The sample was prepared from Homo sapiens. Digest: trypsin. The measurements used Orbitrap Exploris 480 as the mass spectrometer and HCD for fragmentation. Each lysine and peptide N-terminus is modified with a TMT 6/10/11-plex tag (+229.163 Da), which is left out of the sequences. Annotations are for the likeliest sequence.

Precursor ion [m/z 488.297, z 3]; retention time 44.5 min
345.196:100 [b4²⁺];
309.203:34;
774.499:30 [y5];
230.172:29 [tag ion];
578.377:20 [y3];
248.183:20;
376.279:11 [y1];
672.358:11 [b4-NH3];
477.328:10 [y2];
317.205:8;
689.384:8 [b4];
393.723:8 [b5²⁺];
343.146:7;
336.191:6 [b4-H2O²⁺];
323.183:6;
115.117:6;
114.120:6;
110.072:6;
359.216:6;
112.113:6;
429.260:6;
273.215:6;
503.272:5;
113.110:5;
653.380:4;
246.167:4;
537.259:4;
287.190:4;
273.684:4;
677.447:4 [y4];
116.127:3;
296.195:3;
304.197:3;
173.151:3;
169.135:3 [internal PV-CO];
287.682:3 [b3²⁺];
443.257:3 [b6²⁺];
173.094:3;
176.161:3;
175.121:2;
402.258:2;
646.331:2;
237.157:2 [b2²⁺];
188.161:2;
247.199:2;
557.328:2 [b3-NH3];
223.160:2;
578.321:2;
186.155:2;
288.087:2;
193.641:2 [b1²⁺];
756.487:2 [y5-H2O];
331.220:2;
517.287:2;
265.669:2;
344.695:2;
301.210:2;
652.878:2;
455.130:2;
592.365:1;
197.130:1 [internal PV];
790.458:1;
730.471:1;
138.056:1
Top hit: RSTDPVTTK, 99%
Mods: only the fixed ones
Molecular formula: C57[13C]8H113N15[15N]2O20
Calculated mass: 1461.8557 Da
Explained intensity: 56%
Backbone bonds with an ion: 8 of 8
Protein match: Protein PRRC2C (PRRC2C, Q9Y520)
Observed mass: 1461.869 Da
Stretches of unproven order: none